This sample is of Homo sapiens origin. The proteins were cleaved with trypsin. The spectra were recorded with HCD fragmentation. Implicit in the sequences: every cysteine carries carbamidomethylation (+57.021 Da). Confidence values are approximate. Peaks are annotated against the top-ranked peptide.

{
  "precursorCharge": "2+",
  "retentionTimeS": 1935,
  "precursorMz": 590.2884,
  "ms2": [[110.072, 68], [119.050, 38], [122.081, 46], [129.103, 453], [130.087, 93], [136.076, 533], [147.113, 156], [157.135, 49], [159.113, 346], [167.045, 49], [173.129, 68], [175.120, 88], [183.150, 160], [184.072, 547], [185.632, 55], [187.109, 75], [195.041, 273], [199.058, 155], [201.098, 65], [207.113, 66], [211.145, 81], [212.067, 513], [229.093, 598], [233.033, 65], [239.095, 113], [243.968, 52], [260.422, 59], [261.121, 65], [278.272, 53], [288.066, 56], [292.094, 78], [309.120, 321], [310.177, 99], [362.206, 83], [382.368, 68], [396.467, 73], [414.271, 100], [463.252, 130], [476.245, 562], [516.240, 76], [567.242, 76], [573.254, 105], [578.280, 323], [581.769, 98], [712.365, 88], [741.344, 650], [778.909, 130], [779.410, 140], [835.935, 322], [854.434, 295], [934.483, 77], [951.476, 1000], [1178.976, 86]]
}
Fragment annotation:
147.113  y1 +K
362.206  y3 +TN
463.252  y4 +T
578.280  y5 +D
741.344  y6 +Y
854.434  y7 +L
951.476  y8 +P
476.245  y8 2+
229.093  b2 +NN
129.103  y1-H2O
130.087  y1-NH3
212.067  b2-NH3
309.120  b3-NH3
201.098  a2
581.769  precursor-NH3 2+
183.150  int(PL-CO)
211.145  int(PL)
136.076  Y immonium
Plausible peptides:
1) NNPLYDTTNK, probability 0.99
Modified residues: none; Elemental formula: C50H78N14O19; Calculated mass: 1178.5568 Da; Backbone bonds with an ion: 7 of 9; Protein: Cell surface glycoprotein CD200 receptor 1 (CD200R1, Q8TD46); Residues: 321-330; Stretches of unproven order: T8-N9